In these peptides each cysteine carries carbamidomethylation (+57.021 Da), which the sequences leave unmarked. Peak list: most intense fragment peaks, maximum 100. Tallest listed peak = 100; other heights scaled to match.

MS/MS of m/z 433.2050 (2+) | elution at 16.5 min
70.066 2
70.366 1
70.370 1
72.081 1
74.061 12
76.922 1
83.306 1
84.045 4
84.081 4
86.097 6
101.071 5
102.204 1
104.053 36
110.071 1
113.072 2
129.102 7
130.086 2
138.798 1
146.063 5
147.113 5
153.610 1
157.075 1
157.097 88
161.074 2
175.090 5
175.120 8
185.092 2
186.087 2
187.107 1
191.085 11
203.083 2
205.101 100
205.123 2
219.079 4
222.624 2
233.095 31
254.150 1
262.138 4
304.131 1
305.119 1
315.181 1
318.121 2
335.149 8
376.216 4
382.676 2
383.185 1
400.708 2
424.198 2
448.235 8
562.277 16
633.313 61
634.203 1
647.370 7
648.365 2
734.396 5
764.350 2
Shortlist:
1. TMANICR [0.99]
Modifications: only the fixed ones; Monoisotopic mass: 864.3946 Da; Share of listed intensity explained: 62%; Bond coverage: 6 of 6; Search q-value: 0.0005; Protein: Pyruvate kinase (PSYICH_LOCUS8214, A0A9P0GF63); Taxon: Psylliodes chrysocephalus
Fragment assignments:
a1 74.06
imm. L/I 86.10
imm. M 104.05
MA-CO internal 175.09
y1 175.12
AN internal 186.09
MA internal 203.08
a2 205.10
b2 233.10
b3 304.13
y2-NH3 318.12
y2 335.15
y6^2 382.68
precursor-H2O^2 424.20
y3 448.24
y4 562.28
y5 633.31
y6 764.35

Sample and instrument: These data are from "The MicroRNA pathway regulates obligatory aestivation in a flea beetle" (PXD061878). The sample was taken from Psylliodes chrysocephalus. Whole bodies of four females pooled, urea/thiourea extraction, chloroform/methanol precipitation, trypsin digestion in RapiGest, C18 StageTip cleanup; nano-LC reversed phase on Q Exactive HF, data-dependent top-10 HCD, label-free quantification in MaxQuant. Sample details: material: whole body, adult females (pool of 4). Protease: trypsin. Method used for fragmentation: HCD.